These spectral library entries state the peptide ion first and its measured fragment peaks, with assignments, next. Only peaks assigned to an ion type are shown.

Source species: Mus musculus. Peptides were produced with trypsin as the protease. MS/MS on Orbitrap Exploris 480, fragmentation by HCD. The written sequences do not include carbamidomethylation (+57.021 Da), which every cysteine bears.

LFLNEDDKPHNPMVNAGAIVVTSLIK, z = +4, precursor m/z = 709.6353
110.071	13	imm H
120.081	62	imm F
129.102	29	y1-H2O
130.086	16	y1-NH3
147.113	32	y1
171.149	21	internal-VV-CO
187.144	25	y3²⁺
199.144	13	internal-VV
201.124	13	internal-VT
233.165	62	a2
260.197	24	y2
261.160	57	b2
460.312	18	y4
561.361	50	y5
660.429	96	y6
759.497	100	y7
776.366	19	b13²⁺
825.900	24	b14²⁺
826.402	27	b14²⁺+i
872.585	20	y8
882.923	33	b15²⁺
946.954	25	b17²⁺
982.471	28	b18²⁺
Match probability: 0.99